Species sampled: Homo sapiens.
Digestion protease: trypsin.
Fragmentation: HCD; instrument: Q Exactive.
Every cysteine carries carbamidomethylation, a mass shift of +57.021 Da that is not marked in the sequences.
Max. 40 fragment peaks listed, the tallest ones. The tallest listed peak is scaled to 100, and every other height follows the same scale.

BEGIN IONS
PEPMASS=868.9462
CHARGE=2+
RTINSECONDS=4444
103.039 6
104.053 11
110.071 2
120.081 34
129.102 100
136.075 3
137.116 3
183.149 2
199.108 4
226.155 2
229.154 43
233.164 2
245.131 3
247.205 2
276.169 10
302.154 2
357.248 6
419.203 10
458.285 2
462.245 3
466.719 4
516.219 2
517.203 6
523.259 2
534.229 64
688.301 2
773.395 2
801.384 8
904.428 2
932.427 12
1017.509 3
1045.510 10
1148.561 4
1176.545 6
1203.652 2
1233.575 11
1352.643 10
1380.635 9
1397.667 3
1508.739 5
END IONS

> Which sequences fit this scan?
RFDDPGLMLMGFKPL - 99%

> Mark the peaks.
[(229.154, "y2"), (357.248, "y3"), (1203.652, "y11"), (419.203, "b3"), (534.229, "b4"), (688.301, "b6"), (801.384, "b7"), (932.427, "b8"), (466.719, "b8++"), (1045.510, "b9"), (523.259, "b9++"), (1176.545, "b10"), (1233.575, "b11"), (1380.635, "b12"), (1508.739, "b13"), (516.219, "b4-H2O"), (517.203, "b4-NH3"), (773.395, "a7"), (904.428, "a8"), (1017.509, "a9"), (1148.561, "a10"), (1352.643, "a12"), (226.155, "internal KP"), (245.131, "internal LM"), (276.169, "internal FK"), (302.154, "internal GLM"), (104.053, "imm M"), (120.081, "imm F")]

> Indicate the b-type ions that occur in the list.
b3, b4, b6, b7, b8, b9, b10, b11, b12 and b13.

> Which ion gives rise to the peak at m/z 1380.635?
Assignment for m/z 1380.635: b12, i.e. the first 12 residues (RFDDPGLMLMGF), charge 1+.

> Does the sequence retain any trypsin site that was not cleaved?
1 missed, following R1.

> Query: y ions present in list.
y2, y3 and y11.